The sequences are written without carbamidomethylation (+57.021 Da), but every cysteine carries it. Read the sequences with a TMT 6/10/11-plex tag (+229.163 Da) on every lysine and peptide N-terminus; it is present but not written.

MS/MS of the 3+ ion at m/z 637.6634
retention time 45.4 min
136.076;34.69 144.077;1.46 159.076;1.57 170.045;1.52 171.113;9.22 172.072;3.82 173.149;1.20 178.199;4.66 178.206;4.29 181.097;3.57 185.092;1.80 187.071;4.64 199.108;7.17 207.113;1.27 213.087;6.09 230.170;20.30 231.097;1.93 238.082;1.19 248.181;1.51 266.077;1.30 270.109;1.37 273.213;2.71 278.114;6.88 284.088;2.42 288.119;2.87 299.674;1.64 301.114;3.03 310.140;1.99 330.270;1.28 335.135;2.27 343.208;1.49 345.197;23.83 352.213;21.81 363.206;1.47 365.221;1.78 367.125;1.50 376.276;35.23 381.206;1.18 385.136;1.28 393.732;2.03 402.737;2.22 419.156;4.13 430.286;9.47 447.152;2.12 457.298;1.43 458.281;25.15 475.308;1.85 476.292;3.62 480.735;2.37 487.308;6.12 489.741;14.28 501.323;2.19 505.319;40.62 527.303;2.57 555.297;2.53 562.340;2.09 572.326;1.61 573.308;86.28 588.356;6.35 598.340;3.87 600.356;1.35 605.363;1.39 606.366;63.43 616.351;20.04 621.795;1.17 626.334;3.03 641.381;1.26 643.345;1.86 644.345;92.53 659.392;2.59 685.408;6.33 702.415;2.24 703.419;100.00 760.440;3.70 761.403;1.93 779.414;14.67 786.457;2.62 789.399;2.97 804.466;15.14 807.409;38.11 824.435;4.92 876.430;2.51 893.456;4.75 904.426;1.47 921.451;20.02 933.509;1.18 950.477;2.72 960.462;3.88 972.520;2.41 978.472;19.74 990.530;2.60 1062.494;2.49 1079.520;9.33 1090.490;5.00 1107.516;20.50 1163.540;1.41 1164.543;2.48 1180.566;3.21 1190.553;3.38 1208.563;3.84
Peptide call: DIN[Deamidated]AYNGETPTEK (firm)
Molecular formula: C77[13C]8H133N17[15N]2O30
Explained intensity: 88%
Bond coverage: 12 of 12
Protein's organism: Mus musculus
Order not shown by the fragments: none
Marked peaks: y1+ = 376.276; y2+ = 505.319; y3+ = 606.366; y4+ = 703.419; y4++ = 352.213; y5+ = 804.466; y5++ = 402.737; y6+ = 933.509; y7+ = 990.530; b1+ = 345.197; b2+ = 458.281; b3+ = 573.308; b4+ = 644.345; b5+ = 807.409; b6+ = 921.451; b7+ = 978.472; b8+ = 1107.516; b9+ = 1208.563; y2-H2O+ = 487.308; y3-H2O+ = 588.356; y4-H2O+ = 685.408; y4-H2O++ = 343.208; y5-H2O+ = 786.457; y5-H2O++ = 393.732; y7-H2O+ = 972.520; b3-H2O+ = 555.297; b4-H2O+ = 626.334; b5-H2O+ = 789.399; b6-NH3+ = 904.426; b7-H2O+ = 960.462; b8-NH3+ = 1090.490; b9-H2O+ = 1190.553; a2+ = 430.286; a4+ = 616.351; a5+ = 779.414; a6+ = 893.456; a7+ = 950.477; a8+ = 1079.520; a9+ = 1180.566; internal-NG-CO = 144.077; internal-N[Deamidated]A-CO = 159.076; internal-TP-CO = 171.113; internal-NG = 172.072; internal-TP-H2O = 181.097; internal-N[Deamidated]A = 187.071; internal-TP = 199.108; internal-ET-H2O = 213.087; internal-ET = 231.097; internal-GET-H2O = 270.109; internal-YN = 278.114; internal-GET = 288.119; internal-NGE = 301.114; internal-YNG = 335.135; immonium Y = 136.076; intact tag = 230.170

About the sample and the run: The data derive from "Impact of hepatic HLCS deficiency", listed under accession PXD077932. The biological material was derived from Mus musculus. Sample details: run type: fraction series; material: liver; genotype: Hlcs floxed; time: 24 h fasted; tmt mix: eGFP-injected control and iCre-injected Hlcs liver knockout; fraction: 24. Protease for the digest: trypsin. Instrument: Orbitrap Fusion Lumos; fragmentation: HCD.